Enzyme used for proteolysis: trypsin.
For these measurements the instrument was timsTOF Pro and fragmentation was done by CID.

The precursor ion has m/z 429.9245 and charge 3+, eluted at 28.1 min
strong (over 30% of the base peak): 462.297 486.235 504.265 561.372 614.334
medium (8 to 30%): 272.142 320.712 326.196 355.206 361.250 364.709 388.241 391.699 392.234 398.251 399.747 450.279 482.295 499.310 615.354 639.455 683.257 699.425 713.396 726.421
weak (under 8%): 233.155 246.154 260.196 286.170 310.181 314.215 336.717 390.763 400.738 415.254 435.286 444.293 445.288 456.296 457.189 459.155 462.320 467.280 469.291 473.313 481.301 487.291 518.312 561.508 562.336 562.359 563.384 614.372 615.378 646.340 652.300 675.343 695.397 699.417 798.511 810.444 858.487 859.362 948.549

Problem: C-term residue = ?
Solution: That is lysine (K).

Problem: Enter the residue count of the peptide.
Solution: 11 residues.

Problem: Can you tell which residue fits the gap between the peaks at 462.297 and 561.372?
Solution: Gap: 99.075 | Match: valine (V) | Residue mass: 99.068

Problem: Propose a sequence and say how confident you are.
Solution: DRVDKLVTTLK (secure, 99%)

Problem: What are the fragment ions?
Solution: 260.196 y2, 272.142 b2, 355.206 b6-H2O^2+, 361.250 y3, 444.293 y4-H2O, 450.279 y8-H2O^2+, 462.297 y4, 486.235 b4, 561.372 y5, 562.336 b10-H2O^2+, 614.334 b5

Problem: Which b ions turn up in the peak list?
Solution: b2, b4 and b5.

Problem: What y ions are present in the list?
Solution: y2, y3, y4 and y5.